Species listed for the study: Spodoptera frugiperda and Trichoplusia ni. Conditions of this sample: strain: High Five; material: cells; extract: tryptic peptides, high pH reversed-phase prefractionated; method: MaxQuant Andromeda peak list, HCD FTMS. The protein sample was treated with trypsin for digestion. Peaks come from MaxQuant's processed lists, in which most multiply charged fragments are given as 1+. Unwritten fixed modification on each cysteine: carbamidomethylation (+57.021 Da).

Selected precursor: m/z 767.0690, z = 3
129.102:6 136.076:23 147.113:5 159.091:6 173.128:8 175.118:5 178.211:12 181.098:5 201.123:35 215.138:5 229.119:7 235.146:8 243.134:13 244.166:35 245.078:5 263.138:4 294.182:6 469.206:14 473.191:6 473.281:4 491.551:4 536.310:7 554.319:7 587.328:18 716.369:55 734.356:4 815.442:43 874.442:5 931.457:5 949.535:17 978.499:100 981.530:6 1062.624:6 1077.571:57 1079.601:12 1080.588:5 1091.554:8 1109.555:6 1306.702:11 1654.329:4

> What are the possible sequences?
LEPTLPGAQDSIVYVENGQLR (secure)

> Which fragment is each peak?
136.08	immonium Y
173.13	int(SI-CO)
175.12	y1
201.12	int(SI)
215.14	a2
229.12	int(VE)
235.15	int(VY-CO)
243.13	b2
263.14	int(VY)
469.21	int(PGAQD)
473.28	y4
536.31	b5-H2O
554.32	b5
587.33	y5
716.37	y6
815.44	y7
978.50	y8
1077.57	y9
1091.55	b11-H2O
1109.56	b11